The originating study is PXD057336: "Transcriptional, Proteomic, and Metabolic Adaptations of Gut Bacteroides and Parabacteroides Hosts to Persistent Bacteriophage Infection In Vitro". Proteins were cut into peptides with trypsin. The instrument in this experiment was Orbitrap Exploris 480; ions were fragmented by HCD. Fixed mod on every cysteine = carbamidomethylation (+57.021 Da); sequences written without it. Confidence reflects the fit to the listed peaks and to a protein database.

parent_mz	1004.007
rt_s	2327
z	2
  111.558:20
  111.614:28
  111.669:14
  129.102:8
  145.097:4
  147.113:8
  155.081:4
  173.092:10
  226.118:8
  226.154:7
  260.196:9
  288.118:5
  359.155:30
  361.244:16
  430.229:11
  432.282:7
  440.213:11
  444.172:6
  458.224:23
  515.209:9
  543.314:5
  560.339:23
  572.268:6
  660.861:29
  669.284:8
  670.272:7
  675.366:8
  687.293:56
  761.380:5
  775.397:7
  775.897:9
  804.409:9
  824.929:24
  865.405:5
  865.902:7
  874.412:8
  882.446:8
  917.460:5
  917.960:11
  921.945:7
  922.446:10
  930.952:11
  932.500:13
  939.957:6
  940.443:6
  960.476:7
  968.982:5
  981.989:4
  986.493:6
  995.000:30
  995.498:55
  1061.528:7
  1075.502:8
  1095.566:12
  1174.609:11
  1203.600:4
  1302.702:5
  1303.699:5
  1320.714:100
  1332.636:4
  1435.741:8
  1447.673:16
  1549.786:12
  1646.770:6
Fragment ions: 147.113 -> y1 | 260.196 -> y2 | 361.244 -> y3 | 432.282 -> y4 | 560.339 -> y5 | 675.366 -> y6 | 804.409 -> y7 | 932.500 -> y8 | 1095.566 -> y9 | 1320.714 -> y11 | 660.861 -> y11++ | 1435.741 -> y12 | 1549.786 -> y13 | 775.397 -> y13++ | 824.929 -> y14++ | 882.446 -> y15++ | 917.960 -> y16++ | 173.092 -> b2 | 359.155 -> b4 | 458.224 -> b5 | 572.268 -> b6 | 687.293 -> b7 | 1075.502 -> b10 | 1203.600 -> b11 | 1332.636 -> b12 | 1447.673 -> b13 | 1646.770 -> b15 | 874.412 -> b16++ | 930.952 -> b17++ | 129.102 -> y1-H2O | 543.314 -> y5-NH3 | 1302.702 -> y11-H2O | 1303.699 -> y11-NH3 | 155.081 -> b2-H2O | 226.118 -> b3-H2O | 440.213 -> b5-H2O | 669.284 -> b7-H2O | 670.272 -> b7-NH3 | 865.405 -> b16-H2O++ | 865.902 -> b16-NH3++ | 921.945 -> b17-H2O++ | 922.446 -> b17-NH3++ | 145.097 -> a2 | 430.229 -> a5 | 995.000 -> precursor-H2O++ | 995.498 -> precursor-NH3++ | 226.154 -> int. PK | 288.118 -> int. TAD | 444.172 -> int. DVND | 761.380 -> int. PKYKED | 775.897 -> y13++ isotope
Best hit: ATADVNDPKYKEDQATLK
Probability: 99%
Mods: none | Calculated mass: 2005.9956 Da | Neutral mass: 2005.999 Da | Residues the ladder does not order: A1-T2, P8-K9